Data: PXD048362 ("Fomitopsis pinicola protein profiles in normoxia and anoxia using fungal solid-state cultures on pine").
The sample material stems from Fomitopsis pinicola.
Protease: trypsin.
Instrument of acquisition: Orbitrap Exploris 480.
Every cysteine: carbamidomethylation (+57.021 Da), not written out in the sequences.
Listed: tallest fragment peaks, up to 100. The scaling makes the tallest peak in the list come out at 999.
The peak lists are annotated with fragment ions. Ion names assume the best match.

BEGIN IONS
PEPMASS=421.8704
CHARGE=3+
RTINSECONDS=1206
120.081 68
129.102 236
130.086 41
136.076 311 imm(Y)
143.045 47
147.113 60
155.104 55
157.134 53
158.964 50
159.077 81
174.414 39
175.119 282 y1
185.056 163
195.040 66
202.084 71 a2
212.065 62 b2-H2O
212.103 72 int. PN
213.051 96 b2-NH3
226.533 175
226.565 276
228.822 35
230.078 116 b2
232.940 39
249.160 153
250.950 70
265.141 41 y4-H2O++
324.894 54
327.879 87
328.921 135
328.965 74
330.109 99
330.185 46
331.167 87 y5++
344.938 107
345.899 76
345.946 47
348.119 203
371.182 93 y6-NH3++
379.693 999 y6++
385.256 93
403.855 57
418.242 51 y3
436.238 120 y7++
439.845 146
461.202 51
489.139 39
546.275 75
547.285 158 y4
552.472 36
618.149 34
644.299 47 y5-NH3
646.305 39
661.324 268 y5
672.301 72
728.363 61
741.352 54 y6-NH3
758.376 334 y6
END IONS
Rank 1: DNYLPNEKDR [0.99]
Formula: C53H82N16O20
Calculated mass: 1262.5891 Da
Precursor error: +0.2 ppm
Matched intensity: 49%
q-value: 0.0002
Stretches of unproven order: D1-N2, K8-D9